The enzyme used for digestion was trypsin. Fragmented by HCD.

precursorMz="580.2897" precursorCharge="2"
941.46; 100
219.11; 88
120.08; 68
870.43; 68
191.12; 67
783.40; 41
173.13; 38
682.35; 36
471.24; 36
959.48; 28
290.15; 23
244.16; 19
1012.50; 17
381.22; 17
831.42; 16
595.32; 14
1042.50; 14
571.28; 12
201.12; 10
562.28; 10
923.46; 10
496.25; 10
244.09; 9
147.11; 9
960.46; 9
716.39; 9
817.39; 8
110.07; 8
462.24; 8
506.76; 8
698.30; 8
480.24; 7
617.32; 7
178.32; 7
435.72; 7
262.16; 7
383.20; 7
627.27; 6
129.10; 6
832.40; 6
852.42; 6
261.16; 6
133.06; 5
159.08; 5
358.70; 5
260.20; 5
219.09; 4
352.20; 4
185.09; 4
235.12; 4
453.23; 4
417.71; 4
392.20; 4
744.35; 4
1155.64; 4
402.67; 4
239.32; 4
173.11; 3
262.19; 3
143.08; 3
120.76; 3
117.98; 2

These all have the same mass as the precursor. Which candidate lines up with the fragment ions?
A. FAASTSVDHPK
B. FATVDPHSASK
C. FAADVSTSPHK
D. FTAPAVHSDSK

Best fit: A
Per candidate, the matched b and y ions number 16 for A, 6 for B, 10 for C and 3 for D.

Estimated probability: 99%
Peak identities: 110.07 is Imm-H, 120.08 is Imm-F, 129.10 is y1-H2O, 143.08 is AA internal, 147.11 is y1, 159.08 is AS internal, 191.12 is a2, 219.11 is b2, 235.12 is HP internal, 244.16 is y2, 290.15 is b3, 381.22 is y3, 383.20 is y7-H2O++, 392.20 is y7++, 435.72 is y8++, 462.24 is y9-H2O++, 471.24 is y9++, 496.25 is y4, 506.76 is y10++, 571.28 is parent-H2O++, 595.32 is y5, 682.35 is y6, 783.40 is y7, 852.42 is y8-H2O, 870.43 is y8, 923.46 is y9-H2O, 941.46 is y9, 1012.50 is y10